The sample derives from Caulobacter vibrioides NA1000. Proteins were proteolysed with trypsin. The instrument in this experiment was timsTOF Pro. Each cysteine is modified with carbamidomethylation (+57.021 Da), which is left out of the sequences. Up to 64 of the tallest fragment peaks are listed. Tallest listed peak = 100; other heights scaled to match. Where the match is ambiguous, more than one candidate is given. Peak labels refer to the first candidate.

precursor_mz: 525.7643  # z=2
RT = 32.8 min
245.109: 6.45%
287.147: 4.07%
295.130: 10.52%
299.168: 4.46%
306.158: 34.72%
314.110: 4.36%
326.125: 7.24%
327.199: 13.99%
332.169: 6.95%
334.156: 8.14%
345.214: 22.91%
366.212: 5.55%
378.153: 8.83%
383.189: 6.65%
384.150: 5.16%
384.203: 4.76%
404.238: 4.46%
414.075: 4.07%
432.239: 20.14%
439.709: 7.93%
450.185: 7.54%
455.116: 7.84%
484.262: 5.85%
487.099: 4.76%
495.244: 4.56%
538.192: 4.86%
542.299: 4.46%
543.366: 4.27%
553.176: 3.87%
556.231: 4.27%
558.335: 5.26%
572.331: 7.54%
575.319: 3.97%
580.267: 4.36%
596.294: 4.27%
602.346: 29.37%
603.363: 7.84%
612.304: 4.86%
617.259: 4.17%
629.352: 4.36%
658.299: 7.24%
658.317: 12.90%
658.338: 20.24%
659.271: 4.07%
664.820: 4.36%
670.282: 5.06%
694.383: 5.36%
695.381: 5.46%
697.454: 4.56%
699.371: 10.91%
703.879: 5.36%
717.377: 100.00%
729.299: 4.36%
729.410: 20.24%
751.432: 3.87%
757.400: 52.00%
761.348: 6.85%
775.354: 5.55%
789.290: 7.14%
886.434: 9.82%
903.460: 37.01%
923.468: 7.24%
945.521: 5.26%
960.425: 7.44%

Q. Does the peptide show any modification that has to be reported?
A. None to report.

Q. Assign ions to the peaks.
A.
306.158: a2
327.199: y3-H2O
334.156: b2
345.214: y3
432.239: y4
602.346: y6
699.371: y7-H2O
717.377: y7
886.434: y8-NH3
903.460: y8

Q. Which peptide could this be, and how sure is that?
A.
* FWDGLSPTK | 0.99

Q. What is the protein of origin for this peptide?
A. Superoxide dismutase (CCNA_03672, A0A0H3CDZ7), residues 76 to 84.

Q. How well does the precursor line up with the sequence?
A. m/z (calc) = 525.7664; error = -3.9 ppm.

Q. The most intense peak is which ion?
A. m/z 717.377 is labelled y7, which refers to the last 7 residues (DGLSPTK), charge 1+.